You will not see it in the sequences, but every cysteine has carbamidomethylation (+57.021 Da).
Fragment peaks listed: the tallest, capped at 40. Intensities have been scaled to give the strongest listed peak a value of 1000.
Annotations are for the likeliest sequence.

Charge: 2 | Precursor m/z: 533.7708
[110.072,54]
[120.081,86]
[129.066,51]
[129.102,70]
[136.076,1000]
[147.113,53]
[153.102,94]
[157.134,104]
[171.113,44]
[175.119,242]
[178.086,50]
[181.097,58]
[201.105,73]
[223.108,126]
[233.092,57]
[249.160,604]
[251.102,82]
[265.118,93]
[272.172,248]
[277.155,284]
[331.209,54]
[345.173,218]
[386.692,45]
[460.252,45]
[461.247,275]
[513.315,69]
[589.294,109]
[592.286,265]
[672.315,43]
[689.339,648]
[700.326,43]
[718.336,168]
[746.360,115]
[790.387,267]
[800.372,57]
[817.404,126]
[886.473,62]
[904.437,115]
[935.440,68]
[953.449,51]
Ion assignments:
| m/z | ion |
|---|---|
| 175.119 | y1 +R |
| 461.247 | y4 +GTQ |
| 592.286 | y5 +M |
| 689.339 | y6 +P |
| 345.173 | y6²⁺ |
| 790.387 | y7 +T |
| 953.449 | y8 +Y |
| 277.155 | b2 +LY |
| 672.315 | y6-NH3 |
| 386.692 | y7-H2O²⁺ |
| 935.440 | y8-H2O |
| 746.360 | b7-H2O |
| 249.160 | a2 |
| 265.118 | int YT |
| 136.076 | imm. Y |
Proposed sequence: LYTPMGTQR
Reliability: firm
Other candidates: none in contention
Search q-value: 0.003
Measured neutral mass: 1065.527 Da
Order not fixed by the main ion series: G6-Q8

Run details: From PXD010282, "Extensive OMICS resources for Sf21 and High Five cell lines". Organisms in this study: Spodoptera frugiperda and Trichoplusia ni. Sample details: strain: Sf21; material: cells; extract: tryptic peptides, high pH reversed-phase prefractionated; method: MaxQuant Andromeda peak list, HCD FTMS. Proteolysis: trypsin. Charge deconvolution was applied to those fragments whose charge was readable.